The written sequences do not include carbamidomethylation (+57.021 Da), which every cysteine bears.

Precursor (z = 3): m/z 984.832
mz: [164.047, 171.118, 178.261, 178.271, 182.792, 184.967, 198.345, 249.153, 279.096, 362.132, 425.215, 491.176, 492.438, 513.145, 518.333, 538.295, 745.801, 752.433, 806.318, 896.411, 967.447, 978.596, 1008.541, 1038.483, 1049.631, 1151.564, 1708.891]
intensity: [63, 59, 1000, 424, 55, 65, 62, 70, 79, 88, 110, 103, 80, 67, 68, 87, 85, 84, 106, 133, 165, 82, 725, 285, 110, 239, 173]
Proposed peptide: DYTEIDSIPPLPLYALLAADQDISYR [probable]
PTMs: none | Chemical formula: C135H206N30O44 | Cleavages seen: 9 of 25
Ions assigned: 425.215 -> y3, 538.295 -> y4, 896.411 -> y7, 967.447 -> y8, 1038.483 -> y9, 1151.564 -> y10, 1708.891 -> y15, 1008.541 -> y18++, 279.096 -> b2, 362.132 -> b3-H2O, 491.176 -> b4-H2O, 806.318 -> b7-H2O, 518.333 -> internal PPLPL

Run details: Recorded for this sample: organism: Papio (baboon). Digestion: trypsin. Acquisition: HCD on Orbitrap Fusion Lumos.